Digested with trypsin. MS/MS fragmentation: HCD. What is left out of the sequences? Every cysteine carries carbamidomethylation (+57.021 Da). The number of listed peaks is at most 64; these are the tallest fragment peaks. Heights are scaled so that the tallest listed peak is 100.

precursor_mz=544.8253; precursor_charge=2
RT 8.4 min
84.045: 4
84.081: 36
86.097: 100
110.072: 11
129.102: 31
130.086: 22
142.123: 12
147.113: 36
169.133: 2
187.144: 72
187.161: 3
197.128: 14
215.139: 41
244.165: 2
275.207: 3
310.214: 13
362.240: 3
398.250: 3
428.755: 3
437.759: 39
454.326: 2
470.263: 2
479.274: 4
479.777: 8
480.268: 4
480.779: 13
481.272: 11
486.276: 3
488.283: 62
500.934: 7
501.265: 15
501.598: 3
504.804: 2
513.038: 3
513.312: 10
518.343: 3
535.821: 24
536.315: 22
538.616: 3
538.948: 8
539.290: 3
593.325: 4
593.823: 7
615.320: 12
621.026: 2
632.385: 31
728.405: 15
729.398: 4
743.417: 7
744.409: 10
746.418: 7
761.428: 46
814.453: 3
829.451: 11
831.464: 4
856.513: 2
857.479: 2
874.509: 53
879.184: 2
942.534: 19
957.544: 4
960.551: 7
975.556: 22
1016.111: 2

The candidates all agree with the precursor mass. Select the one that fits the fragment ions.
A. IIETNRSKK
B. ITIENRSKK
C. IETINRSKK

ITIENRSKK, option B. Matched b and y ions stand at 9 for A, 12 for B and 9 for C.

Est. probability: 99%
Matched peaks:
m/z 84.05: imm E-H2O
m/z 84.08: imm K-NH3
m/z 86.10: imm L/I
m/z 129.10: y1-H2O
m/z 130.09: y1-NH3
m/z 147.11: y1
m/z 187.14: a2
m/z 197.13: b2-H2O
m/z 215.14: b2
m/z 275.21: y2
m/z 310.21: b3-H2O
m/z 362.24: y3
m/z 428.76: y7-H2O(2+)
m/z 437.76: y7(2+)
m/z 479.27: y8-H2O(2+)
m/z 486.28: int(NRSK)
m/z 488.28: y8(2+)
m/z 518.34: y4
m/z 535.82: prec-H2O(2+)
m/z 536.32: prec-NH3(2+)
m/z 632.39: y5
m/z 743.42: y6-H2O
m/z 761.43: y6
m/z 857.48: y7-NH3
m/z 874.51: y7
m/z 942.53: b8
m/z 957.54: y8-H2O
m/z 975.56: y8